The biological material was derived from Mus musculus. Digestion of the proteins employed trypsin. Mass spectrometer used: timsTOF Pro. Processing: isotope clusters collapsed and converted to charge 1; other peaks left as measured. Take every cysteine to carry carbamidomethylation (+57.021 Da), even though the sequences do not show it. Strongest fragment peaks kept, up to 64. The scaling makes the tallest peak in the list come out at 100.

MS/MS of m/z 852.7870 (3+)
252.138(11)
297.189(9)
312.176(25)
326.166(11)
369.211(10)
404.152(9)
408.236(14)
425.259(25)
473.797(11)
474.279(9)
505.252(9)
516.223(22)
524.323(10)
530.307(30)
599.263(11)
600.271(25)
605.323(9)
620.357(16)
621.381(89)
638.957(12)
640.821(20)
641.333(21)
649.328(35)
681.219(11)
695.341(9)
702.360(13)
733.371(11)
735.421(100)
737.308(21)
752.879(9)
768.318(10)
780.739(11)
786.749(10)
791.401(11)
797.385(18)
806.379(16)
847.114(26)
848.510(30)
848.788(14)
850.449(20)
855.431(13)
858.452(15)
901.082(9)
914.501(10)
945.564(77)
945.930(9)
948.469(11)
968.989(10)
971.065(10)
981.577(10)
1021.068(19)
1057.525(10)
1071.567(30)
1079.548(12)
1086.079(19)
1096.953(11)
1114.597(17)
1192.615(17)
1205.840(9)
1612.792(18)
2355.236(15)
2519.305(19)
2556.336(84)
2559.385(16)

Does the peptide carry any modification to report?
No modifications to list.

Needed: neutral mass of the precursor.
The m/z less the proton mass (1.00728), all multiplied by 3, is 2555.339 Da.

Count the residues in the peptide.
23 residues in total.

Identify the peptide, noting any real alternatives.
LSEGETIKPVENAENPLNPVIHR (almost certain, 99%)

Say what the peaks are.
| m/z | ion |
|---|---|
| 312.176 | y2 |
| 408.236 | y3-NH3 |
| 425.259 | y3 |
| 516.223 | b5 |
| 524.323 | y4 |
| 530.307 | y9++ |
| 599.263 | b6-H2O |
| 621.381 | y5 |
| 640.821 | b12-NH3++ |
| 649.328 | b12++ |
| 735.421 | y6 |
| 797.385 | b15-H2O++ |
| 806.379 | b15++ |
| 847.114 | precursor-NH3+++ |
| 848.510 | y7 |
| 858.452 | b8 |
| 945.564 | y8 |
| 1021.068 | y18++ |
| 1057.525 | b20-H2O++ |
| 1114.597 | b21-NH3++ |
| 2556.336 | precursor |

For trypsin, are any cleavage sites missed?
Zero missed sites.